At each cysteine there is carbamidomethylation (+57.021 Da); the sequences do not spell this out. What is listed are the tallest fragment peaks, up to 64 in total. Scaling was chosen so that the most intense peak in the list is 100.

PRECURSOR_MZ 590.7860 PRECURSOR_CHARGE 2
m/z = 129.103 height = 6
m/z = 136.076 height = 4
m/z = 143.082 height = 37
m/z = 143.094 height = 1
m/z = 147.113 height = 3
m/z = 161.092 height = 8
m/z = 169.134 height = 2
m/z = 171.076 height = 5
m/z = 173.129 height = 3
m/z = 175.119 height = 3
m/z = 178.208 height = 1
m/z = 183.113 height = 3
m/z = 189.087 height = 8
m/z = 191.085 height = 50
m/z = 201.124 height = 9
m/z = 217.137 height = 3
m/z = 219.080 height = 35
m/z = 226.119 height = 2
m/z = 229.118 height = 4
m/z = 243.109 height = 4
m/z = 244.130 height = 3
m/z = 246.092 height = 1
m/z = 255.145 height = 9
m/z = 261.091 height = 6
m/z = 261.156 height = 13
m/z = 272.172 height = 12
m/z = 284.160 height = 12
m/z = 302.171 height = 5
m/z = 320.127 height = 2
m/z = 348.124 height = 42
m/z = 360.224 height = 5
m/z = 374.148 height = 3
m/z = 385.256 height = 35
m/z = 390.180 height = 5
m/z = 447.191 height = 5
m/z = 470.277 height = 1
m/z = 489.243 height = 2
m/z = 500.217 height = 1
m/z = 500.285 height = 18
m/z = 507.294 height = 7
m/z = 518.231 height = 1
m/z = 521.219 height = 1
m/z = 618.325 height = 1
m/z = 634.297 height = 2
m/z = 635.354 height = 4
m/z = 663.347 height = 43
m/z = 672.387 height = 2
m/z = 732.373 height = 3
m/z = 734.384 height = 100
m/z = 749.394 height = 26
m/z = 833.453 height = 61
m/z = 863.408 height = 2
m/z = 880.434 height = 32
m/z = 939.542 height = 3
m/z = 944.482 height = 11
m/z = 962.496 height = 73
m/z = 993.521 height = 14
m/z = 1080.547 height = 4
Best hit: SMEVAYDLPR
Estimated probability: 99%
Mods: none | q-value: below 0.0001 | Stretches of unproven order: S1-M2
Labelled peaks: 175.119 -> y1+ | 272.172 -> y2+ | 385.256 -> y3+ | 500.285 -> y4+ | 663.347 -> y5+ | 734.384 -> y6+ | 833.453 -> y7+ | 962.496 -> y8+ | 219.080 -> b2+ | 348.124 -> b3+ | 447.191 -> b4+ | 518.231 -> b5+ | 255.145 -> y2-NH3+ | 944.482 -> y8-H2O+ | 500.217 -> b5-H2O+ | 191.085 -> a2+ | 320.127 -> a3+ | 201.124 -> internal EV-CO | 229.118 -> internal EV | 261.091 -> internal ME | 136.076 -> Imm-Y

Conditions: Organisms in this study: Spodoptera frugiperda and Trichoplusia ni. Conditions of this sample: strain: High Five; material: cells; extract: tryptic peptides, high pH reversed-phase prefractionated; method: MaxQuant Andromeda peak list, HCD FTMS. Proteins were cut into peptides with trypsin. These are deconvoluted peaks, so an ion of higher charge, the precursor included, can appear at its 1+ m/z.